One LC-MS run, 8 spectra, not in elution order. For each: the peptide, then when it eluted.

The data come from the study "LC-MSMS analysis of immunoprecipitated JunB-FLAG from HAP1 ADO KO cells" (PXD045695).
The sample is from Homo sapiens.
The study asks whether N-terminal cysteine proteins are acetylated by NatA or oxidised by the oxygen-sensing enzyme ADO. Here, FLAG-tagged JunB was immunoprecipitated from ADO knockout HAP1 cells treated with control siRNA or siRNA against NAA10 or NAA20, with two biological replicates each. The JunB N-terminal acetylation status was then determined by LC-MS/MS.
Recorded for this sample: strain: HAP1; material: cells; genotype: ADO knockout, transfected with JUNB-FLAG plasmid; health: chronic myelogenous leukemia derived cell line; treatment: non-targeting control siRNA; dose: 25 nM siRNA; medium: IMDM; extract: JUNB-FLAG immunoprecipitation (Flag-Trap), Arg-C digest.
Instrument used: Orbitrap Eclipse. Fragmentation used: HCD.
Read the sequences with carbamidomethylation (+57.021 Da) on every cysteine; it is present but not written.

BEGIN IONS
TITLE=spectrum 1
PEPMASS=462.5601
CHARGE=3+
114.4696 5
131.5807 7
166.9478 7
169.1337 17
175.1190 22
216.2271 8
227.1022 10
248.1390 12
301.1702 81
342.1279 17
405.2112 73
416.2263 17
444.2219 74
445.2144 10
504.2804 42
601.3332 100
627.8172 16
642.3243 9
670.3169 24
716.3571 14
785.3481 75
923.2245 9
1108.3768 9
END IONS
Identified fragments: 175.12: y1; 405.21: y3; 504.28: y4; 601.33: y5; 301.17: y5(2+); 716.36: y6; 444.22: b4; 670.32: b6; 785.35: b7; 416.23: a4; 642.32: a6; 227.10: EP internal
Call: ARSEPEDPVTER - near certain
Retention time: 19.8 min

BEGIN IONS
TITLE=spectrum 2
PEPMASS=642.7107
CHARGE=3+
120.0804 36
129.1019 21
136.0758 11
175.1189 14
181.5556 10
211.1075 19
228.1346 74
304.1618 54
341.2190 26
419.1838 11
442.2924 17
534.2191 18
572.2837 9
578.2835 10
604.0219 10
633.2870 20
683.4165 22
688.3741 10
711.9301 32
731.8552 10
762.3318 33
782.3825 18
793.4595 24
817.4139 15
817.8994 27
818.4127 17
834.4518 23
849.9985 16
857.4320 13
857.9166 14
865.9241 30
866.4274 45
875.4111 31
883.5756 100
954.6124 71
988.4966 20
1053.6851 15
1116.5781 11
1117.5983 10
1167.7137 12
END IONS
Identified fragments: 175.12: y1; 883.58: y8; 442.29: y8(2+); 954.61: y9; 1053.69: y10; 1167.71: y11; 683.42: y13(2+); 711.93: y14(2+); 793.46: y15(2+); 850.00: y16(2+); 228.13: b2; 341.22: b3; 211.11: b2-NH3; 136.08: Y immonium
Call: VQLYGPTNVAPIISKVAR - near certain
Retention time: 55.2 min

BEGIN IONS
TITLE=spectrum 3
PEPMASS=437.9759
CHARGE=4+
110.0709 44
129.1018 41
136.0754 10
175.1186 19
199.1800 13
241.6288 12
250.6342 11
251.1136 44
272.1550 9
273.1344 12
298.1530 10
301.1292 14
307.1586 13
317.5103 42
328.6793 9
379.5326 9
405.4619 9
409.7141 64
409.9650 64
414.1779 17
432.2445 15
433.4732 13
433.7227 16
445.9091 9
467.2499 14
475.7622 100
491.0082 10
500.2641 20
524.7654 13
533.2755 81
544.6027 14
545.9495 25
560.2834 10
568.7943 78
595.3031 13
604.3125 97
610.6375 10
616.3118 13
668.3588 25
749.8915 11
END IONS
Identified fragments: 175.12: y1; 432.24: y6(2+); 475.76: y7(2+); 317.51: y7(3+); 533.28: y8(2+); 568.79: y9(2+); 379.53: y9(3+); 604.31: y10(2+); 668.36: y11(2+); 445.91: y11(3+); 749.89: y12(2+); 500.26: y12(3+); 545.95: y13(3+); 409.71: y13(4+); 251.11: b2; 414.18: b3; 307.16: b5(2+); 467.25: y7-NH3(2+); 524.77: y8-NH3(2+); 560.28: y9-NH3(2+); 595.30: b5-H2O; 298.15: b5-H2O(2+); 433.47: precursor-H2O(4+); 433.72: precursor-NH3(4+); 273.13: HY-CO internal; 301.13: HY internal; 110.07: H immonium; 136.08: Y immonium; 409.97: y13(4+) iso1
Call: (+42.01)-AHYKAADSKREQFR - near certain
Retention time: 17.9 min

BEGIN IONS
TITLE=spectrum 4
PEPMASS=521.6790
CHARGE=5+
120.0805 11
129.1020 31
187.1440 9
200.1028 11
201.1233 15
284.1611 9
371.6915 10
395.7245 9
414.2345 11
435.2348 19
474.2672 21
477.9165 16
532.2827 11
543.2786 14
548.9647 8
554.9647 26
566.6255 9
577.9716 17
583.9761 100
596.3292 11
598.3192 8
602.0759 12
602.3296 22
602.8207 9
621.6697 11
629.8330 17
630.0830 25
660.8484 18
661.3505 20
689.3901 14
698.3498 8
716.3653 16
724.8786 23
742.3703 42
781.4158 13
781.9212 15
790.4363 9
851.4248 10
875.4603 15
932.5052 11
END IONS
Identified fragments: 474.27: y4; 689.39: y6; 790.44: y7; 395.72: y7(2+); 932.51: y9; 532.28: y10(2+); 596.33: y11(2+); 660.85: y12(2+); 724.88: y13(2+); 781.42: y14(2+); 554.96: y15(3+); 875.46: y16(2+); 583.98: y16(3+); 621.67: y17(3+); 698.35: y19(3+); 200.10: b2; 742.37: b7; 371.69: b7(2+); 716.37: y13-NH3(2+); 201.12: LS internal; 661.35: y12(2+) iso1; 781.92: y14(2+) iso1
Call: AQKLADDLSTLQEKMAATSKEVAR - near certain
Retention time: 51.2 min

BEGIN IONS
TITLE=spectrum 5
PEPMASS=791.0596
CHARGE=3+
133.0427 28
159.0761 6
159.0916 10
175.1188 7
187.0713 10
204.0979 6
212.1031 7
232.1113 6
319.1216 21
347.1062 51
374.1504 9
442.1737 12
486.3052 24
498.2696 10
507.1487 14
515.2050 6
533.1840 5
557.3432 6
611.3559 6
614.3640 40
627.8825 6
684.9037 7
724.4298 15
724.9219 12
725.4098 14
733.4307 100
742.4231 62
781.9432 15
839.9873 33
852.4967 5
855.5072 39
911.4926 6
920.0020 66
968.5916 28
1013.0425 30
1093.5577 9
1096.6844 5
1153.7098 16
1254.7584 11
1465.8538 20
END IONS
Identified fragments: 175.12: y1; 486.31: y4; 557.34: y5; 614.36: y6; 742.42: y7; 855.51: y8; 968.59: y9; 1096.68: y10; 1153.71: y11; 1254.76: y12; 627.88: y12(2+); 684.90: y13(2+); 1465.85: y14; 733.43: y14(2+); 839.99: y16(2+); 920.00: y17(2+); 1013.04: y18(2+); 187.07: b2; 347.11: b3; 533.18: b4; 724.43: y14-H2O(2+); 724.92: y14-NH3(2+); 781.94: y15-NH3(2+); 911.49: y17-NH3(2+); 159.08: a2; 212.10: NP internal; 374.15: CVN internal; 498.27: PNTGK internal; 507.15: CWC internal; 611.36: PNTGKL internal; 133.04: C(cam) immonium; 159.09: W immonium
Call: GECWCVNPNTGKLIQGAPTIR - near certain
Retention time: 49.0 min

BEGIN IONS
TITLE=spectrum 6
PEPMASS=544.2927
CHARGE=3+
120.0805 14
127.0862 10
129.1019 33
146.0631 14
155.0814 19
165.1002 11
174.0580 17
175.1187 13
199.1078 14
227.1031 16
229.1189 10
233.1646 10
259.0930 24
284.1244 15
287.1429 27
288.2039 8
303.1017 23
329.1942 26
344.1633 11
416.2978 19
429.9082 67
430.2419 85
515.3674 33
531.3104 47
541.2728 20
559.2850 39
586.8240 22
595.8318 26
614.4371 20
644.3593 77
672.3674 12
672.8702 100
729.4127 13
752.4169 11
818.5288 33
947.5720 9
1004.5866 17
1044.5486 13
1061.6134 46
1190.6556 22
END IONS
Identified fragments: 175.12: y1; 288.20: y2; 416.30: y3; 515.37: y4; 614.44: y5; 818.53: y7; 947.57: y8; 1004.59: y9; 1061.61: y10; 531.31: y10(2+); 1190.66: y11; 595.83: y11(2+); 644.36: y12(2+); 429.91: y12(3+); 672.87: y13(2+); 729.41: y14(2+); 174.06: b1; 287.14: b2; 344.16: b3; 586.82: y11-H2O(2+); 146.06: a1; 127.09: GP-CO internal; 155.08: GP internal; 199.11: PE-CO internal; 227.10: PE internal; 284.12: GPE internal; 120.08: F immonium; 430.24: y12(3+) iso1
Call: (+42.01)-MLGPEGGEGFVVKLR - near certain
Retention time: 63.8 min

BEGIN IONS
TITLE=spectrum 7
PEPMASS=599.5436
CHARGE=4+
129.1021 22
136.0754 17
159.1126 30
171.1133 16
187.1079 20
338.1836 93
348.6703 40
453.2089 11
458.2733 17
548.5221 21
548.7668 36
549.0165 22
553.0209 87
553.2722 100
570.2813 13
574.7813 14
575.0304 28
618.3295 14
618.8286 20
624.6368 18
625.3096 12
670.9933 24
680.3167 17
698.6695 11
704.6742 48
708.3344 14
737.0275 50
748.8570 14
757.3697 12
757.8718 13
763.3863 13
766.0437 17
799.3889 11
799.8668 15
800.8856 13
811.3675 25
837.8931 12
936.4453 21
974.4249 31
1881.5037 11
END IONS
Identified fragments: 338.18: y2; 453.21: y3; 348.67: y5(2+); 811.37: y6; 974.42: y7; 680.32: y11(2+); 670.99: y17(3+); 704.67: y18(3+); 737.03: y19(3+); 553.02: y19(4+); 766.04: y20(3+); 574.78: y20(4+); 187.11: b2; 553.27: b6-H2O; 159.11: a2; 136.08: Y immonium; 575.03: y20(4+) iso1
Call: VSPTGEKVTHTGQVYDDKDYR - near certain
Retention time: 21.5 min

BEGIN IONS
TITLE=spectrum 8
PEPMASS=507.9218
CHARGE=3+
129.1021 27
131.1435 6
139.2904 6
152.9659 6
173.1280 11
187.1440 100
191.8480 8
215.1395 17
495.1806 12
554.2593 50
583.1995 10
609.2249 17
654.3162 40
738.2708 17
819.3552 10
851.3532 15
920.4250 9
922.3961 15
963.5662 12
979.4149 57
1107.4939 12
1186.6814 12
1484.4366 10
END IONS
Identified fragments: 495.18: y3; 609.22: y4; 738.27: y5; 851.35: y6; 922.40: y7; 979.41: y8; 1107.49: y9; 554.26: y9(2+); 654.32: y11(2+); 215.14: b2; 187.14: a2
Call: TITVKGAIENCCR - near certain
Retention time: 26.7 min